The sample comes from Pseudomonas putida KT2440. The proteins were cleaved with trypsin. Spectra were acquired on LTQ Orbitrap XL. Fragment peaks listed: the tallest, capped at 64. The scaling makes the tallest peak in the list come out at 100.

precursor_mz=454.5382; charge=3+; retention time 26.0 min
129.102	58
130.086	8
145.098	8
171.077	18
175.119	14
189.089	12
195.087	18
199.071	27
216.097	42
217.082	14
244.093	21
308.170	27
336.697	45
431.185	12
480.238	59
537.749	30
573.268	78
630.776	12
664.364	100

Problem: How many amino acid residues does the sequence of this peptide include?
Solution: A total of 13 residues.

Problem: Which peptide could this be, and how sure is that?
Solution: TDADGDDARAAQR
Assignment confidence: near certain

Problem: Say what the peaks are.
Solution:
175.119: y1+
189.089: a2+
199.071: b2-H2O+
217.082: b2+
244.093: internal-ADG
336.697: y6++
480.238: y9++
537.749: y10++
573.268: y11++
630.776: y12++

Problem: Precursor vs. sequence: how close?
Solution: -2.9 ppm, based on a calculated m/z of 454.5395.

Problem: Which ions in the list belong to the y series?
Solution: y1, y6, y9, y10, y11 and y12.

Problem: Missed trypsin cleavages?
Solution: Yes, 1; the enzyme did not cut after R9.